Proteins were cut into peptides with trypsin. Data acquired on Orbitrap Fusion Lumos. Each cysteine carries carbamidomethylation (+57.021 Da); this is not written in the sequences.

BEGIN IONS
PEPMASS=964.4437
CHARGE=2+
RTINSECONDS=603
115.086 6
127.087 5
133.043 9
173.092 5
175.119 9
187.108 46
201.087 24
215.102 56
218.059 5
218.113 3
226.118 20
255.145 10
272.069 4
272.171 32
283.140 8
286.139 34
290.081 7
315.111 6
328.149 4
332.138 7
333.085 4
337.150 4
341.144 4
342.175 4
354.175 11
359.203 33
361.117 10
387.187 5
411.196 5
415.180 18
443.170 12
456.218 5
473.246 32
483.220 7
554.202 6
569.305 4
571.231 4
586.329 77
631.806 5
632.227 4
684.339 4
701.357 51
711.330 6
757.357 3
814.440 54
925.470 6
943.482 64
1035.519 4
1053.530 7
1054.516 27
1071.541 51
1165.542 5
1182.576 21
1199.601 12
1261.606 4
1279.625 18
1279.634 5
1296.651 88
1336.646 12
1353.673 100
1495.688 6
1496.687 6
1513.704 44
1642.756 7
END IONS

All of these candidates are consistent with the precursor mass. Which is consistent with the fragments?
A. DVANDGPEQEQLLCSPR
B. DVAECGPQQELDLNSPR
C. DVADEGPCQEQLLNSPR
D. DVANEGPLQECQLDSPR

B

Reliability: 99%
Labelled peaks: Imm-C(cam) at 133.043, int(AE-CO) at 173.092, y1 at 175.119, a2 at 187.108, int(AE) at 201.087, b2 at 215.102, int(CG) at 218.059, int(PQ) at 226.118, y2-NH3 at 255.145, int(EC-H2O) at 272.069, y2 at 272.171, int(GPQ) at 283.140, b3 at 286.139, int(EC) at 290.081, int(CGP) at 315.111, y3-NH3 at 342.175, int(PQQ) at 354.175, y3 at 359.203, int(AEC) at 361.117, a4 at 387.187, int(GPQQ) at 411.196, b4 at 415.180, int(CGPQ) at 443.170, y4-NH3 at 456.218, y4 at 473.246, int(PQQE) at 483.220, y5-NH3 at 569.305, y5 at 586.329, b6 at 632.227, y6 at 701.357, int(PQQELD) at 711.330, y13++ at 757.357, y7 at 814.440, y8-H2O at 925.470, y8 at 943.482, y9-H2O at 1053.530, y9-NH3 at 1054.516, y9 at 1071.541, y10-NH3 at 1182.576, y10 at 1199.601, y11-NH3 at 1279.625, y11 at 1296.651, y12-NH3 at 1336.646, y12 at 1353.673, y13-H2O at 1495.688, y13-NH3 at 1496.687, y13 at 1513.704, y14 at 1642.756